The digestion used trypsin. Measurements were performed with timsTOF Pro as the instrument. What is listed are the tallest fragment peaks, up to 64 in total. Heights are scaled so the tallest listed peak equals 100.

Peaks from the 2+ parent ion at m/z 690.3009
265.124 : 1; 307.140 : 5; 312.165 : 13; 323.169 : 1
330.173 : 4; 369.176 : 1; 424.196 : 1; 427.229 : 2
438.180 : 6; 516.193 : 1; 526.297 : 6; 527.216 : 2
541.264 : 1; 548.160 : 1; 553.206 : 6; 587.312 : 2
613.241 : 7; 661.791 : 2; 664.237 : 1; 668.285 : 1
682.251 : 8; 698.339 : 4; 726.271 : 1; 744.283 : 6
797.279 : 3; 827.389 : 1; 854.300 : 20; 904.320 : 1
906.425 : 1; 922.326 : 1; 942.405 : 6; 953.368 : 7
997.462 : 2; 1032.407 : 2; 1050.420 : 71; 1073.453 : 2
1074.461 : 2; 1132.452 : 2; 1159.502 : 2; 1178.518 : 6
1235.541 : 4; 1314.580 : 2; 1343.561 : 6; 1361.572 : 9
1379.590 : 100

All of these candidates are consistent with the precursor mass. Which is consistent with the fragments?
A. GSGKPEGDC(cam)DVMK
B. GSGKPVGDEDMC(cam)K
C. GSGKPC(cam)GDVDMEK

Answer: B

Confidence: confident, 99%
Peak labels:
* 1379.590 = parent
* 1050.420 = y9
* 854.300 = y7
* 312.165 = b4-H2O
* 682.251 = y5
* 953.368 = y8
* 613.241 = int(PVGDED)
* 438.180 = y3
* 1178.518 = y10
* 553.206 = y4
* 942.405 = b10
* 526.297 = b6
* 307.140 = y2
* 698.339 = b8
* 1235.541 = y11
* 330.173 = b4
* 797.279 = y6
* 1032.407 = y9-H2O
* 1074.461 = b11 M+1
* 661.791 = y12(2+)
* 427.229 = b5
* 1073.453 = b11
* 827.389 = b9
* 369.176 = int(PVGD)
* 664.237 = y5-H2O